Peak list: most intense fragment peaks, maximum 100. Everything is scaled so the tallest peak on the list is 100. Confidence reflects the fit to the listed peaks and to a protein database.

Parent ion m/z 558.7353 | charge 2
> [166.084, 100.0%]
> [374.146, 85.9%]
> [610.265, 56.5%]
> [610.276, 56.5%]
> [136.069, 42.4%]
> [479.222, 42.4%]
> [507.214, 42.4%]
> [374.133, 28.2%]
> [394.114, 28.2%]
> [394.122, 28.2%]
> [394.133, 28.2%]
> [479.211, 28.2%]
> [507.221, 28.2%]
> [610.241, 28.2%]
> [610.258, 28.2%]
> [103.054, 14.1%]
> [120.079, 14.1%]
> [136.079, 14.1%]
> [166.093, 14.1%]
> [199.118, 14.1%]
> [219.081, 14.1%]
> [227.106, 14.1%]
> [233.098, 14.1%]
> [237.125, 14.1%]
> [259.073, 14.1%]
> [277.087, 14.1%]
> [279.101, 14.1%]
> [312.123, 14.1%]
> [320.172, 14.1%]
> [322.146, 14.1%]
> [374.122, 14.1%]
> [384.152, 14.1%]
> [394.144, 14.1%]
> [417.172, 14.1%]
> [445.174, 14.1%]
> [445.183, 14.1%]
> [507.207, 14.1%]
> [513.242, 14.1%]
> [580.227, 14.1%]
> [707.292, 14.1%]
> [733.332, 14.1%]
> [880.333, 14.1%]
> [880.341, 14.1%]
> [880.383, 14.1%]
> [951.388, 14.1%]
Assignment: YDDLPEM(ox)AF, 98%
Mods: oxidation on M7
Chemical formula: C50H69N9O18S
Calculated monoisotopic mass: 1115.4481 Da
Error: +7.1 ppm
Matched intensity: 25%
Cleavages seen: 6 of 8
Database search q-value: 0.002
Fragment assignments:
| m/z | ion |
|---|---|
| 166.084 | y(1) +F |
| 237.125 | y(2) +A |
| 384.152 | y(3) +M(ox) |
| 610.258 | y(5) +PE |
| 279.101 | b(2) +YD |
| 394.122 | b(3) +D |
| 507.207 | b(4) +L |
| 880.341 | b(7) +PEM(ox) |
| 951.388 | b(8) +A |
| 445.174 | internal PEM(ox)A |
| 120.079 | F immonium |

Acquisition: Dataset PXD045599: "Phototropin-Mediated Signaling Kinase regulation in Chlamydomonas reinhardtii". The sample was obtained from Chlamydomonas reinhardtii. Phosphoproteomics of Chlamydomonas reinhardtii wild type and phototropin mutant cells to find kinases in the phototropin signaling pathway. Cells were dark acclimated and then exposed to blue light. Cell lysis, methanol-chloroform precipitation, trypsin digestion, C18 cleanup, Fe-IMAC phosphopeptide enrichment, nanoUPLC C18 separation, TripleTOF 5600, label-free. Protease for the digest: trypsin. The data come from TripleTOF 5600.